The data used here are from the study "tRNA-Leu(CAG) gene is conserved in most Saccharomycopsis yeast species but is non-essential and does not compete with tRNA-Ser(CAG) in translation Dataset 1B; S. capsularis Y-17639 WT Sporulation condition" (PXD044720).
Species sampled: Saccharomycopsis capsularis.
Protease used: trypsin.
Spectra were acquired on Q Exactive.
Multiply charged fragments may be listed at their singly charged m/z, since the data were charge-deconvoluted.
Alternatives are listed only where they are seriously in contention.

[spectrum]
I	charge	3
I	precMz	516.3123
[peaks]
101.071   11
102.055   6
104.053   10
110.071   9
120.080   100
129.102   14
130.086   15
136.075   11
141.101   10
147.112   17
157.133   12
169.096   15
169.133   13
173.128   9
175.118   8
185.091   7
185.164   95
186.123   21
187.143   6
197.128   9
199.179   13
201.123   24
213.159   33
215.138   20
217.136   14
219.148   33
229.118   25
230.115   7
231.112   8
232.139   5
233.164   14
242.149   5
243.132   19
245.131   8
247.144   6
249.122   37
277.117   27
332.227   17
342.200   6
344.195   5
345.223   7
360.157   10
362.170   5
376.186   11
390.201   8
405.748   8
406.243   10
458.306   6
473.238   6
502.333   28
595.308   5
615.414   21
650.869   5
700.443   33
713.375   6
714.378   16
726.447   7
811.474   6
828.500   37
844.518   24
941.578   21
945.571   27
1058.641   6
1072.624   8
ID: VLEFLTTQLGLK[Carbamidomethyl]K
Match probability: 90%
Runners-up: none in contention
Precursor mass error: +1.3 ppm | Matched intensity: 42% | Bond coverage: 9 of 12 | Protein match: Translation initiation factor eIF1 (DASC09_053930, A0AAV5QVD0) | Protein positions: 89-101 | Residues the ladder does not order: V1-L2, T7-Q8, G10-L11
Labelled peaks:
101.071 → immonium Q
102.055 → immonium E
120.080 → immonium F
129.102 → y1-H2O
130.086 → y1-NH3
147.112 → y1
185.164 → a2
213.159 → b2
332.227 → y2
342.200 → b3
390.201 → int. LEF
502.333 → y4
615.414 → y5
726.447 → y6-NH3
844.518 → y7
945.571 → y8
1058.641 → y9